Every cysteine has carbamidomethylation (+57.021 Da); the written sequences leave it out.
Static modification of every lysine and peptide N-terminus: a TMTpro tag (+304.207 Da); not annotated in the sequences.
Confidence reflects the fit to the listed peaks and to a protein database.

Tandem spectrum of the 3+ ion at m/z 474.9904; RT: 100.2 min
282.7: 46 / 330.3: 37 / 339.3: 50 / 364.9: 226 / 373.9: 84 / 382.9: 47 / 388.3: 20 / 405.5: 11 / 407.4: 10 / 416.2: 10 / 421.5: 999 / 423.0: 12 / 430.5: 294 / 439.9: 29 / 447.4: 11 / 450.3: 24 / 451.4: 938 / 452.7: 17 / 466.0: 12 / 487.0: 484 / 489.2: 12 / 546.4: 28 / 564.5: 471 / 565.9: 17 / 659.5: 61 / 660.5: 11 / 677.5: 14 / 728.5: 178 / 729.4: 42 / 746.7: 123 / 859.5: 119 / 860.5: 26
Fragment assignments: {"y1": 451.4, "y2": 564.5, "y2++": 282.7, "y3++": 339.3, "y4++": 382.9, "b4": 659.5, "b4++": 330.3, "b5": 746.7, "b6": 859.5, "b6++": 430.5, "b7++": 487.0, "y2-H2O": 546.4, "b5-H2O": 728.5, "b5-H2O++": 364.9, "b6-H2O++": 421.5, "b5++ or y4-H2O++": 373.9, "b4 iso1": 660.5, "b5-H2O iso1": 729.4, "b6 iso1": 860.5}
Best hit: LAVASLLK
Confidence: 0.80
Alternatives: QLLSIIK, probability 0.15
Observed mass: 1421.949 Da

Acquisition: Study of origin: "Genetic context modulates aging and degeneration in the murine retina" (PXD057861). Sample origin: Mus musculus. Experimental condition: material: retina; mixed conditions: nine mouse strains at 4, 12 and 18 months, both sexes, plus pooled carrier channel. The sample was digested using trypsin. Mass spectrometer: Orbitrap Eclipse. Fragmentation method: CID. Expect fragment mass errors of up to 0.5 m/z.